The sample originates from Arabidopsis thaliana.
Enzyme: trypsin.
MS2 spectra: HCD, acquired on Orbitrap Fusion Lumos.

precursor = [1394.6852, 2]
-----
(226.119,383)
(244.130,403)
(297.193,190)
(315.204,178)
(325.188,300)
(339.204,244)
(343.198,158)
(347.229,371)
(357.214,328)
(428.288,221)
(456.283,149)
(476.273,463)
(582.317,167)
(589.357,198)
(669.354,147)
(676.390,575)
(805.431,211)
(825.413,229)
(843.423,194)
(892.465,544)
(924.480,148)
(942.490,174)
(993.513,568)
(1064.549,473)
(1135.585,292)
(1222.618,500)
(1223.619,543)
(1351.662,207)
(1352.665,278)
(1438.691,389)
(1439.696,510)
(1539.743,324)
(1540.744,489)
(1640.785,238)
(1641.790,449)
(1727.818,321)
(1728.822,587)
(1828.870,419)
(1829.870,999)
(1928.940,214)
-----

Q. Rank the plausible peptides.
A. VGSVLGSSSSVTSTTSESAATSESIESLK
Match confidence: high

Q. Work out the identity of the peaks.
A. 347.229 = y3, 476.273 = y4, 589.357 = y5, 676.390 = y6, 805.431 = y7, 892.465 = y8, 993.513 = y9, 1064.549 = y10, 1135.585 = y11, 1222.618 = y12, 1351.662 = y13, 1438.691 = y14, 1539.743 = y15, 1640.785 = y16, 1727.818 = y17, 1828.870 = y18, 244.130 = b3, 343.198 = b4, 456.283 = b5, 226.119 = b3-H2O, 325.188 = b4-H2O, 669.354 = b8-H2O, 843.423 = b10-H2O, 942.490 = b11-H2O, 315.204 = a4, 428.288 = a5, 357.214 = internal GSVL, 1223.619 = y12 13C, 1352.665 = y13 13C, 1439.696 = y14 13C, 1540.744 = y15 13C, 1641.790 = y16 13C, 1728.822 = y17 13C

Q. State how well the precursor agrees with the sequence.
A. Error in ppm: +1.8 (calculated m/z 1394.6827).

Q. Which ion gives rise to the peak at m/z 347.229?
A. Identity of m/z 347.229: y3 - the last 3 residues (SLK), charge 1+.

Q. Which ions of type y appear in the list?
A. y3, y4, y5, y6, y7, y8, y9, y10, y11, y12, y13, y14, y15, y16, y17 and y18.

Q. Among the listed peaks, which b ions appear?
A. b3, b4 and b5.